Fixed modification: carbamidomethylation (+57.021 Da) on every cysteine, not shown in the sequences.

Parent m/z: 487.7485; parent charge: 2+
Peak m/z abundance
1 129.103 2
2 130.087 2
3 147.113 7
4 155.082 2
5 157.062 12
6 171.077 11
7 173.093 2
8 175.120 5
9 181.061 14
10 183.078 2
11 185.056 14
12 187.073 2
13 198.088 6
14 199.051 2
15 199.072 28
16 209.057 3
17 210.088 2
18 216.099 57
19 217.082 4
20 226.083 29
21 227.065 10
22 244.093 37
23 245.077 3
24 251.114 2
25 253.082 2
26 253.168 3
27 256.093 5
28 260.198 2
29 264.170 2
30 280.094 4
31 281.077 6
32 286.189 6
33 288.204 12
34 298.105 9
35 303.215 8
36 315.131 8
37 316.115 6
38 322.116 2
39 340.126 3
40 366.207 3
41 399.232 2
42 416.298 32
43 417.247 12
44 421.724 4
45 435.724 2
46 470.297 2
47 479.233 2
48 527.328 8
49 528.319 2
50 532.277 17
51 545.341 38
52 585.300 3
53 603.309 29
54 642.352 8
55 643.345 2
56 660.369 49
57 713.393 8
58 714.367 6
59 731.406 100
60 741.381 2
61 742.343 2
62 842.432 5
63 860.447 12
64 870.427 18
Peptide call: NEADELRK
Confidence: high
Other possibilities: n/a
Formula: C39H67N13O16 | Calculated mass: 973.4829 Da | Precursor mass error: -0.4 ppm | Share of listed intensity explained: 66% | Cleavages seen: 7 of 7 | Protein's organism: Homo sapiens | Stretches of unproven order: none
Peak annotations: y6 (731.406); a2 (216.099); y5 (660.369); y4 (545.341); b2 (244.093); y3 (416.298); b2-H2O (226.083); y7 (860.447); b2-NH3 (227.065); b3-NH3 (298.105); b3 (315.131); y5-H2O (642.352); y4-H2O (527.328); y2 (303.215); y6-H2O (713.393); y1 (147.113); int. EAD (316.115); y2-NH3 (286.189); y7-H2O (842.432); y7-H2O++ (421.724); int. DE-CO (217.082); y6++ (366.207); int. DE (245.077); y5-NH3 (643.345); int. AD (187.073); y1-H2O (129.103); y1-NH3 (130.087); y4-H2O++ (264.170); y4-NH3 (528.319); prec-NH3++ (479.233)

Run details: The sample derives from Homo sapiens. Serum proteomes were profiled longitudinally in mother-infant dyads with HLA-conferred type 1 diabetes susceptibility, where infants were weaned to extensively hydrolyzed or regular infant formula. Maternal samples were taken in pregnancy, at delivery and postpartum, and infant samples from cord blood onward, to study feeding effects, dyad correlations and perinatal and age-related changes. Sample details: material: serum; clinical group: HLA-conferred type 1 diabetes risk. Peptides were generated by digestion with trypsin. Fragmentation: HCD; instrument: Q Exactive HF.